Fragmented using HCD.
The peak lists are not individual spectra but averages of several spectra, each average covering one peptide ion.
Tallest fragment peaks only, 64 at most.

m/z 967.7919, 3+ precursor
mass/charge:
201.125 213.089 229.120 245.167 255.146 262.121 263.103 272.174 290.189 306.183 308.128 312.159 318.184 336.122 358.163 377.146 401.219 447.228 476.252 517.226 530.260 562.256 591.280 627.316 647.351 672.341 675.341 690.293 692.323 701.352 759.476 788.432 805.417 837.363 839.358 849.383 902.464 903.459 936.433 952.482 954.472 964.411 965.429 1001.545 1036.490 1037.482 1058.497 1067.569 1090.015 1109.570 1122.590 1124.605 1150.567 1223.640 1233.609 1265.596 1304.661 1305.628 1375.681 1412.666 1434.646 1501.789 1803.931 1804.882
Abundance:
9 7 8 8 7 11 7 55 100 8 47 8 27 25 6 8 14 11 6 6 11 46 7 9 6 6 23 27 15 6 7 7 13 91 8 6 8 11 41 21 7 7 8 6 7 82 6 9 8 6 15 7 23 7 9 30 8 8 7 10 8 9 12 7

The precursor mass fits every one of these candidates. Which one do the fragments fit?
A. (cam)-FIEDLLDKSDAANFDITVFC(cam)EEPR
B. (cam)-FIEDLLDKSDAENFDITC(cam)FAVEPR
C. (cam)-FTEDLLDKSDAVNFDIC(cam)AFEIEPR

(A)
Matching b and y ions: 19 for A, 10 for B and 3 for C.

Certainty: high
Fragment assignments: 201.125: int(TV) | 229.120: int(DL) | 255.146: y2-NH3 | 262.121: int(NF) | 263.103: int(FD) | 272.174: y2 | 290.189: a2 | 318.184: b2 | 358.163: int(IED) | 377.146: int(NFD) | 401.219: y3 | 447.228: b3 | 530.260: y4 | 562.256: b4 | 647.351: a5 | 675.341: b5 | 690.293: y5 | 788.432: b6 | 837.363: y6 | 903.459: b7 | 936.433: y7 | 1037.482: y8 | 1150.567: y9 | 1233.609: b10 | 1265.596: y10 | 1304.661: b11 | 1375.681: b12 | 1412.666: y11